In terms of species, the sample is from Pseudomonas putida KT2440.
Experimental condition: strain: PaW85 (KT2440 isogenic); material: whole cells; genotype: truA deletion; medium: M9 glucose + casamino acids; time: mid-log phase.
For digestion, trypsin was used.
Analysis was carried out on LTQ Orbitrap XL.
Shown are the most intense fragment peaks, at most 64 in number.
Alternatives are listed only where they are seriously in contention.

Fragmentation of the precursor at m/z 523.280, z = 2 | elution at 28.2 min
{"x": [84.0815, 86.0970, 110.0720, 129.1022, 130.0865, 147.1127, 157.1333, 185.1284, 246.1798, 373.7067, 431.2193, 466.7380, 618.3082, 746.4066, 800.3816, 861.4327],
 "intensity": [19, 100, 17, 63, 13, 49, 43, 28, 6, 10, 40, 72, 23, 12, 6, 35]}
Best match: LADKDEQVK, probability 99%
Elemental formula: C44H76N12O17
Matched intensity: 97%
Cleavages seen: 6 of 8
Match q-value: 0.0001
Protein match: Cointegrate resolution protein T Tn4652 (tnpT-II, Q88HW4)
Position in protein: 161-169
Organism: Pseudomonas putida
Fragment matches: 86.0970: imm L/I; 466.7380: y8^2+; 129.1022: y1-H2O; 147.1127: y1; 157.1333: a2; 431.2193: y7^2+; 861.4327: y7; 185.1284: b2; 618.3082: y5; 84.0815: imm K-NH3; 130.0865: y1-NH3; 746.4066: y6; 373.7067: y6^2+; 246.1798: y2; 800.3816: b7